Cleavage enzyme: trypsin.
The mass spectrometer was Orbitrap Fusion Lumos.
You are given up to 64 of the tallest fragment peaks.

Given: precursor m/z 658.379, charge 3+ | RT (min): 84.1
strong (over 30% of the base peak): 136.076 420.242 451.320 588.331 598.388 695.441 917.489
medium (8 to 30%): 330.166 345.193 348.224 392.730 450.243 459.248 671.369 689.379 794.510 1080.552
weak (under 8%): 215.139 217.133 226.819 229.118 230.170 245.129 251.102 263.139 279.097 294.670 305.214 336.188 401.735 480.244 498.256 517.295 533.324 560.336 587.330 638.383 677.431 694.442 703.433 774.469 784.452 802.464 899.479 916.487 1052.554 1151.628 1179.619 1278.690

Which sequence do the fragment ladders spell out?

The precursor is at m/z 658.379, its charge is 3+, and its neutral mass is 1972.115 Da.

Beginning at water plus a proton (19.018), read the y ions from the C-terminus:
y1 451.320: +432.302 = K(+304.21)
y2 598.388: +147.068 = F
y3 695.441: +97.053 = P
y4 794.510: +99.069 = V
MH+ - last y ion: 1178.61 = a gap, not read here

The b ladder begins at 1.007 (a proton) and is read from the N-terminus:
b1 420.242: +419.235 = D with the terminal +304.21
b2 517.295: +97.053 = P
b3 588.331: +71.036 = A
b4 689.379: +101.048 = T
b5 802.464: +113.085 = L/I
b6 917.489: +115.025 = D
b7 1080.552: +163.063 = Y
b8 1179.619: +99.067 = V
b9 1278.690: +99.071 = V
From: last b ion; to: whole peptide (MH+ - H2O); difference: 676.42 = a gap, not read here

Sequence matched: [+304.2071]-DPATLDYVVPFK[+304.2071] (theoretical mass 1972.117 Da). The ladders do not distinguish L from I.

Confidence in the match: 0.99
What each peak is: y3 (695.441), b6 (917.489), b3 (588.331), imm. Y (136.076), b1 (420.242), y1 (451.320), y2 (598.388), b4 (689.379), y3++ (348.224), b4-H2O (671.369), internal TLD (330.166), b7 (1080.552), y4 (794.510), internal PF-CO (217.133), b5 (802.464), internal LD (229.118), internal PATLD (498.256), b8 (1179.619), b2 (517.295), internal DY-CO (251.102), whole tag (305.214), a7 (1052.554), internal DY (279.097), a3 (560.336), internal TL (215.139), internal YV (263.139), internal PF (245.129), b6-H2O (899.479), b5-H2O (784.452), y3-H2O (677.431), b9 (1278.690), a5 (774.469), a8 (1151.628)